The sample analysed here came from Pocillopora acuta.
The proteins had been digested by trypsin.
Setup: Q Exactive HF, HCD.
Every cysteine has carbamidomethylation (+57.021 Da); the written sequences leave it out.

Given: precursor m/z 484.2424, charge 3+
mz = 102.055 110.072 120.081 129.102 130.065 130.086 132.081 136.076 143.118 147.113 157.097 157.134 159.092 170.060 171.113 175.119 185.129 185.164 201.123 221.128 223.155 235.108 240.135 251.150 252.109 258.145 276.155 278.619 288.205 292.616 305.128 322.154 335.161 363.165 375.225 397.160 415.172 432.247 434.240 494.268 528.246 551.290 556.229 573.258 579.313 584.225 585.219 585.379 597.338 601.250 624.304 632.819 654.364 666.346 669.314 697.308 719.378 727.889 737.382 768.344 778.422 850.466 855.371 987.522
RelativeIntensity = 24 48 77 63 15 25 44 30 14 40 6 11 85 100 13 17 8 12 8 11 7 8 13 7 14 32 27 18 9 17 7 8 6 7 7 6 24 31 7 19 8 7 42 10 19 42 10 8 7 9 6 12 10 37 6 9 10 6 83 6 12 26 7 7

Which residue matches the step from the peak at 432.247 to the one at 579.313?
The distance between the peaks is 147.066, which fits the residue mass of phenylalanine (F), 147.068.

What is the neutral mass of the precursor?
The value is 1449.705 Da, the product of (m/z − 1.00728) and 3.

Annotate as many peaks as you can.
y1+ = 147.113 | y2+ = 276.155 | y3+ = 375.225 | y4+ = 432.247 | y5+ = 579.313 | y6+ = 666.346 | y7+ = 737.382 | y8+ = 850.466 | y9+ = 987.522 | y9++ = 494.268 | y10++ = 551.290 | y11++ = 632.819 | b4+ = 601.250 | y1-H2O+ = 129.102 | y1-NH3+ = 130.086 | y2-H2O+ = 258.145 | y7-H2O+ = 719.378 | y11-NH3++ = 624.304 | b4-NH3+ = 584.225 | b4-NH3++ = 292.616 | b5-NH3+ = 697.308 | b6-NH3+ = 768.344 | b7-NH3+ = 855.371 | a2+ = 322.154 | a4+ = 573.258 | int(GV) = 157.097 | int(IA-CO) = 157.134 | int(IA) = 185.129 | int(HI-CO) = 223.155 | int(SF) = 235.108 | int(HI) = 251.150 | int(NH) = 252.109 | int(ASFG) = 363.165 | int(YNH) = 415.172 | imm(E) = 102.055 | imm(H) = 110.072 | imm(F) = 120.081 | imm(Y) = 136.076 | imm(W) = 159.092

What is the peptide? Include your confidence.
WYNHIASFGVEK
Est. probability: 99%
Competing matches: none found

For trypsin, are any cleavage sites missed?
Zero.

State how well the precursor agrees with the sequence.
theoretical_mz=484.2420; error=+0.9 ppm.

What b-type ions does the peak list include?
b4.